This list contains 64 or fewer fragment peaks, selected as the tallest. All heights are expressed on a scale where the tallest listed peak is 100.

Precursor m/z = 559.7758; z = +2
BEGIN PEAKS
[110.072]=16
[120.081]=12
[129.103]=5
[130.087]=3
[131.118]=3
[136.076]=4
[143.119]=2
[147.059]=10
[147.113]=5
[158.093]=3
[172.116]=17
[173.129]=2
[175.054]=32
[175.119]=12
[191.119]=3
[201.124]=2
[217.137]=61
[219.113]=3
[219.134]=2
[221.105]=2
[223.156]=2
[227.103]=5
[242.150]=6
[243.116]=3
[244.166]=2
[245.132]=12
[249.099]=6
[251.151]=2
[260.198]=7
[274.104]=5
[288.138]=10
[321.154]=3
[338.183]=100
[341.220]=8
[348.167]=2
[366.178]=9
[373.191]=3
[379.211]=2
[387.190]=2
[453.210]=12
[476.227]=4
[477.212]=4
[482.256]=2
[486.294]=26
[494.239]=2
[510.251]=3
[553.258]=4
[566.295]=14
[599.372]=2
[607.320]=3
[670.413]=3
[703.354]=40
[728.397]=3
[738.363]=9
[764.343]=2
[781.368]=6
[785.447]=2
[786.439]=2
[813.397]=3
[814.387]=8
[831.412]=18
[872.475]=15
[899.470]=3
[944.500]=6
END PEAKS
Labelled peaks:
y1	175.119
y2	338.183
y3	453.210
y4	566.295
y5	703.354
y6	831.412
y7	944.500
b1	175.054
b2	288.138
b4	553.258
b6	781.368
y1-17	158.093
y2-17	321.154
y6-18	813.397
y6-17	814.387
b6-17	764.343
a1	147.059
int. HI-28	223.156
int. LQ	242.150
int. HI	251.151
int. HID	366.178
int. LQH	379.211
int. QHID	494.239
immonium H	110.072
immonium Y	136.076
Ranked matches:
* [Carbamyl]-MLQHIDYR (0.99)
Elemental formula: C48H75N15O14S
Backbone bonds with an ion: 7 of 7

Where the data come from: Organism: Homo sapiens. Sample details: strain: HEK293T; material: cells; method: Q Exactive, data-dependent MS/MS. Digestion: trypsin. Ion dissociation was performed by HCD.